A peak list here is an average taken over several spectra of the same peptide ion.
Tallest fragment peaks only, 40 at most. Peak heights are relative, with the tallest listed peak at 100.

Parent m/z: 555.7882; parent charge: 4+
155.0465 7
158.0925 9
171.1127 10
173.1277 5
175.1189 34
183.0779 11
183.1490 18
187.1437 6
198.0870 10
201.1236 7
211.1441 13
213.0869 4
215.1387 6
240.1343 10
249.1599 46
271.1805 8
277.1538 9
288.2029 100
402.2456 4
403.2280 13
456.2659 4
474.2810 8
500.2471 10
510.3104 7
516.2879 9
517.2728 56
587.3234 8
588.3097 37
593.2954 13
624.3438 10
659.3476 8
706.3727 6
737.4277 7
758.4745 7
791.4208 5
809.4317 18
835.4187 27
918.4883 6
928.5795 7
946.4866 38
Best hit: RVFAYATHPIFSGNAANN(deam)LR
ID confidence: 90%
Mods: deamidation on N18
Elemental formula: C100H150N30O28
Calculated mass: 2219.1236 Da
Share of listed intensity explained: 60%
Bonds covered: 9 of 19
Annotation: y1-17 158.0925 | y1 175.1189 | internal-PI-28 183.1490 | internal-PI 211.1441 | y2 288.2029 | y3 403.2280 | b4 474.2810 | y4-17 500.2471 | y4 517.2728 | y5 588.3097 | y6 659.3476 | b7-18 791.4208 | b7 809.4317 | a8 918.4883 | b8 946.4866

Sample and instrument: Sample from Escherichia coli. The experiment used HCD for fragmentation.